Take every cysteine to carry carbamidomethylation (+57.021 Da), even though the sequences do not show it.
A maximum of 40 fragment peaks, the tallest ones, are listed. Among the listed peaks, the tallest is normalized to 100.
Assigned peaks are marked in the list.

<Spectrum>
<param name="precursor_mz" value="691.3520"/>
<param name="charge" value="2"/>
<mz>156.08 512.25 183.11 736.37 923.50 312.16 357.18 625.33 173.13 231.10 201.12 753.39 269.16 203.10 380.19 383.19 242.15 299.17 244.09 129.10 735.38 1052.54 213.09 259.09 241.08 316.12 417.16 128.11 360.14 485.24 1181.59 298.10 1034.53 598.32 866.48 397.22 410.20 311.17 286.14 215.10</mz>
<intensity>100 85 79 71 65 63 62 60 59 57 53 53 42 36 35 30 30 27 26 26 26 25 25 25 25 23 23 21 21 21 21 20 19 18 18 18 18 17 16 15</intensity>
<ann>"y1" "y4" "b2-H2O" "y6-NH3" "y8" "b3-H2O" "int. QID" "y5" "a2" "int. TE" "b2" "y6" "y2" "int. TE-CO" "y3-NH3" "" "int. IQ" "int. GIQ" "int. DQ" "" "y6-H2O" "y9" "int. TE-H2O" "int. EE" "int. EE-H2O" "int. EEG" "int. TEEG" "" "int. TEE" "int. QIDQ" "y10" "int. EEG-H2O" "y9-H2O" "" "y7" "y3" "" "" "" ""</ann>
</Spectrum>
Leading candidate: VTEEGIQIDQIH
Match probability: 99%
Also possible: n/a
Mods: none
Formula: C59H96N16O22
Mass error: +0.7 ppm
Bond coverage: 10 of 11
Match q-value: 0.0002
Source protein: peptidylprolyl isomerase (fkb-4, Q23338)
Organism: Caenorhabditis elegans
Order taken from the database: V1-T2

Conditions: This sample is of Caenorhabditis elegans origin. Sample details: strain: syp-4::ha(ie29); gfp::cosa-1(meIs8); genotype: HA-tagged SYP-4, GFP-tagged COSA-1; material: meiotic nuclei from germline; time: young adult (48 hours after L1); medium: peptone-enriched nematode growth medium with E. coli OP50; treatment: bait: anti-HA antibody (SYP-4::HA); extract: anti-HA immunoprecipitation, in-gel digestion. Digestion was done with chymotrypsin.